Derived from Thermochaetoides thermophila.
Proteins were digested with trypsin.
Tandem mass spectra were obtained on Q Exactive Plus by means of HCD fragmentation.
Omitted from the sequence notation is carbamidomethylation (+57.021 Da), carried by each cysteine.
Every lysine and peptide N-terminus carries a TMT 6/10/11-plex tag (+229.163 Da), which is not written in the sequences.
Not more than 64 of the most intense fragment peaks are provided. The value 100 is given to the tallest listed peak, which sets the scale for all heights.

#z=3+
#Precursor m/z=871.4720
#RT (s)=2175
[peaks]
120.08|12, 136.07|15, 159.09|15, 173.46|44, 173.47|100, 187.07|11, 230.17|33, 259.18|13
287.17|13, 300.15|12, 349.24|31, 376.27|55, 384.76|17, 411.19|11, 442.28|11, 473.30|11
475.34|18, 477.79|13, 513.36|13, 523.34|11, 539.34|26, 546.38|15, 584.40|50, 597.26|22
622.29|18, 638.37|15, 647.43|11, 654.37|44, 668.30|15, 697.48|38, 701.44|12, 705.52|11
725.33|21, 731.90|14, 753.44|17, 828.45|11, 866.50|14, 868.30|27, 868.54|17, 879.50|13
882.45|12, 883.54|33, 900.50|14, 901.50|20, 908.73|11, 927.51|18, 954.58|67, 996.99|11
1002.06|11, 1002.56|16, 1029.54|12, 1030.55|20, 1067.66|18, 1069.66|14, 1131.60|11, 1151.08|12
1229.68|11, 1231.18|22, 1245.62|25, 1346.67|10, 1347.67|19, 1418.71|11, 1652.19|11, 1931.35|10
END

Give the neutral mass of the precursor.
The calculation (m/z − 1.00728) × 3 returns 2611.394 Da.

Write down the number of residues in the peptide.
The peptide is 20 residues long.

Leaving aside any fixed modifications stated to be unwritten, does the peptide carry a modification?
Yes, specifically deamidation on N13.

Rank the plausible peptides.
1. LVAALADALQATN[Deamidated]TEFVDYK: good

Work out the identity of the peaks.
y1 = 376.27 | y2 = 539.34 | y3 = 654.37 | y4 = 753.44 | y5 = 900.50 | y6 = 1029.54 | y8 = 1245.62 | y9 = 1346.67 | b3 = 513.36 | b4 = 584.40 | b5 = 697.48 | b7 = 883.54 | b8 = 954.58 | b9 = 1067.66 | int. LAD = 300.15 | F immonium = 120.08 | Y immonium = 136.07 | whole tag = 230.17

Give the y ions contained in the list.
y1, y2, y3, y4, y5, y6, y8 and y9.

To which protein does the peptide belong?
Phosphoacetylglucosamine mutase (CTHT_0052760, G0SDR9, Chaetomium thermophilum), residues 143 to 162.

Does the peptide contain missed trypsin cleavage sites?
No missed cleavages.